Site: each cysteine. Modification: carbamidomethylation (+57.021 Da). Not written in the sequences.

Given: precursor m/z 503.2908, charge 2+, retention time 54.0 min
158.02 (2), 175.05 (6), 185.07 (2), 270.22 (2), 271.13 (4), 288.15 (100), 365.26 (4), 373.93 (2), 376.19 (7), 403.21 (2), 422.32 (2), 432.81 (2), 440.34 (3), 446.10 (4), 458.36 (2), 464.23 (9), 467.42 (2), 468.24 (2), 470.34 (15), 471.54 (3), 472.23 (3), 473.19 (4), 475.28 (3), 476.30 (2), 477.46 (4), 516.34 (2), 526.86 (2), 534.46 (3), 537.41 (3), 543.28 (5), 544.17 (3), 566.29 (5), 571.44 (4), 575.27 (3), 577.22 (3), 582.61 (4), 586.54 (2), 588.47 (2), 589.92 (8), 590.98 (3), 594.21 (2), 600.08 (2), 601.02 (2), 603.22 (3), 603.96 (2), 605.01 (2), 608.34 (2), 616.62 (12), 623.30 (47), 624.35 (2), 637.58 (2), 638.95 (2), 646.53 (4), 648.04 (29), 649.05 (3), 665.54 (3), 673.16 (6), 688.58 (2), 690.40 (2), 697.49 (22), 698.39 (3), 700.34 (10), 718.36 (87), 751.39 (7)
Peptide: [Formyl]-LLKGYDIR (90%)
Mods: formylation on the N-terminus; Molecular formula: C46H76N12O13; Monoisotopic mass: 1004.5655 Da; Precursor error: +1.6 ppm; Bonds covered: 6 of 7; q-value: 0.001; Observed mass: 1004.567 Da
Matched peaks:
288.15  y2
718.36  b6
623.30  y5
700.34  b6-H2O
751.39  y6
175.05  y1
566.29  y4
271.13  y2-NH3
365.26  b3-H2O
440.34  b4
624.35  y5 isotope
403.21  y3

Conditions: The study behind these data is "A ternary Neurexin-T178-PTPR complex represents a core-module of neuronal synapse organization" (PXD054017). Species in the dataset: Mus musculus and Rattus norvegicus. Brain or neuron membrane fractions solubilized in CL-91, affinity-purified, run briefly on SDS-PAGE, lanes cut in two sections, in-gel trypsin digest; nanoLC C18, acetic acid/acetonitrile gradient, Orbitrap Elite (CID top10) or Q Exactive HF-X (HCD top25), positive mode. The sample: material: brain membrane fraction; treatment: affinity purification with anti-GBRA1; method: Orbitrap Elite, CID top10. For digestion, trypsin was used. Expect fragment mass errors of up to 0.5 m/z.